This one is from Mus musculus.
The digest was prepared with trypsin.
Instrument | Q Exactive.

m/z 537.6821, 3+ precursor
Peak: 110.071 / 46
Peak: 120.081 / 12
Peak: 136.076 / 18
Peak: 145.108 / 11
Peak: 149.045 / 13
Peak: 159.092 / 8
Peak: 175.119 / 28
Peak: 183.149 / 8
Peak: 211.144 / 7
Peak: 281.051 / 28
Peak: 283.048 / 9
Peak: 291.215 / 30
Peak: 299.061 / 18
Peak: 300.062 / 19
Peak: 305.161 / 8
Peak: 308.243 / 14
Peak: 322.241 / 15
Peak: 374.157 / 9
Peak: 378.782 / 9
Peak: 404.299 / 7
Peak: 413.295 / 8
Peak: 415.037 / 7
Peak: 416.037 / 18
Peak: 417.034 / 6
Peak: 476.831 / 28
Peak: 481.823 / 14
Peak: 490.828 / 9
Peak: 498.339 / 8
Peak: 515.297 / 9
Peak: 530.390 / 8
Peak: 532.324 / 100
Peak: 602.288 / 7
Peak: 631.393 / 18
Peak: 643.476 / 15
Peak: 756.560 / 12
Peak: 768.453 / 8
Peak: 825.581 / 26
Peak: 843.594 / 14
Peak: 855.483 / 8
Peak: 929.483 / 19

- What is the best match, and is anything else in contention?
  (itraq4)-K(itraq4)LLLSHVPIFR (high)

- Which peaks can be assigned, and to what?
  y1 175.119, y4 532.324, y5 631.393, y6 768.453, y7 855.483, b2 530.390, b3 643.476, b3 2+ 322.241, b4 756.560, b4 2+ 378.782, b5 843.594, b6 2+ 490.828, y2-NH3 305.161, y4-NH3 515.297, b5-H2O 825.581, b5-H2O 2+ 413.295, b6-H2O 2+ 481.823, internal PI-CO 183.149, internal PI 211.144, imm(H) 110.071, imm(F) 120.081, intact tag 145.108

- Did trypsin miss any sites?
  1 missed, following K1.

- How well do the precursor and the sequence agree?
  Theoretical m/z 537.6831; mass error -1.9 ppm.

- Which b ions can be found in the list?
  b2, b3, b4, b5 and b6.